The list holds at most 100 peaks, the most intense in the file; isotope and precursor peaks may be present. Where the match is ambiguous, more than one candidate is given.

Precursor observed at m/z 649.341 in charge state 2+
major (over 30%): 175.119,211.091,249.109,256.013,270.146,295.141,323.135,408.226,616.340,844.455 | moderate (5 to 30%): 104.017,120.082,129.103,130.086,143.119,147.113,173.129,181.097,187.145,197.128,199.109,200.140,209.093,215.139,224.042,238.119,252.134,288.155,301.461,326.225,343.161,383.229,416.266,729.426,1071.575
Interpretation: EPGGIDIAEQIR
How sure: 99%
Could also be: n/a
Modifications: none; Bond coverage: 6 of 11; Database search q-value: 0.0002; Species: Bacillus subtilis; Measured neutral mass: 1296.667 Da; Residues whose order the peaks leave open: E1-P2, G3-I5, A8-E9, Q10-I11
Fragment assignments:
y1: 175.119
a2: 199.109
b2-H2O: 209.093
b4-H2O: 323.135
int GGID: 343.161
y3: 416.266
y5: 616.340
y6: 729.426
y7: 844.455
y10: 1071.575

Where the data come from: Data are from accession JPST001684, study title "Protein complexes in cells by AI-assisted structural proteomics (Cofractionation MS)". In terms of species, the sample is from Bacillus subtilis subsp. subtilis str. 168. Sample details: strain: 168. Peptides were generated by digestion with trypsin. For these measurements the instrument was Q Exactive.